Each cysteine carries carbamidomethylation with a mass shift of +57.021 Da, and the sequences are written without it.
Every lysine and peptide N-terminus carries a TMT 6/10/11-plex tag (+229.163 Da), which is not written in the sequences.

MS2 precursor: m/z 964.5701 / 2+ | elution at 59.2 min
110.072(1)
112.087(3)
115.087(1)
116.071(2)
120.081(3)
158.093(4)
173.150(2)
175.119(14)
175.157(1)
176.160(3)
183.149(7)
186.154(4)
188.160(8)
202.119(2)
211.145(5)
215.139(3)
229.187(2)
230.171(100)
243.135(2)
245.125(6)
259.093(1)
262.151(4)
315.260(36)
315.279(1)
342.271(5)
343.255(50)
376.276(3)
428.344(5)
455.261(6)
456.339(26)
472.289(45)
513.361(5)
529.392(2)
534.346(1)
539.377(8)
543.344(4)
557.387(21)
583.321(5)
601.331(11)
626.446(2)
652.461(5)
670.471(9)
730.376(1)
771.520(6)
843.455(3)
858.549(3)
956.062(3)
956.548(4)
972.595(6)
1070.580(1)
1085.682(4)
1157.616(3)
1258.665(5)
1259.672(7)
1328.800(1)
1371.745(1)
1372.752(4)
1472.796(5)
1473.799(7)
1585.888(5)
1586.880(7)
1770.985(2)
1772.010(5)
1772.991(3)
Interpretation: ILTLTSNLLEEPLSR
Certainty: very strong
Lower-ranked matches: none in contention
Modifications: only the fixed ones
Chemical formula: C83[13C]4H151N20[15N]O27
Monoisotopic mass: 1927.1193 Da
Error: +3.3 ppm
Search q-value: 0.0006
From protein: Interferon-induced very large GTPase 1 (Gvin1, Q80SU7)
Protein positions: 1784-1798
Observed mass: 1927.126 Da
Matched peaks:
175.119 → y1
262.151 → y2
472.289 → y4
601.331 → y5
730.376 → y6
843.455 → y7
956.548 → y8
1070.580 → y9
1157.616 → y10
1258.665 → y11
1371.745 → y12
1472.796 → y13
1585.888 → y14
343.255 → b1
456.339 → b2
557.387 → b3
670.471 → b4
771.520 → b5
858.549 → b6
972.595 → b7
1085.682 → b8
158.093 → y1-NH3
245.125 → y2-NH3
455.261 → y4-NH3
583.321 → y5-H2O
539.377 → b3-H2O
652.461 → b4-H2O
315.260 → a1
428.344 → a2
529.392 → a3
956.062 → precursor-NH3++
183.149 → internal PL-CO
211.145 → internal PL
215.139 → internal LT
243.135 → internal LE
259.093 → internal EE
112.087 → R-NH3 immonium
230.171 → intact tag
1259.672 → y11 isotope
1473.799 → y13 isotope
1586.880 → y14 isotope

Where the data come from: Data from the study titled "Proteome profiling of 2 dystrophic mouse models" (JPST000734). Sample source (organism): Mus musculus. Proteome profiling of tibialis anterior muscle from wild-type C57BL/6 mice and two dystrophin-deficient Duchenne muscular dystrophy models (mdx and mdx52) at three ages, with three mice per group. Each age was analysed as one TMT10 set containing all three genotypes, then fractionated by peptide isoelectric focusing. Enzyme used for proteolysis: trypsin. MS2 spectra: HCD, acquired on Q Exactive.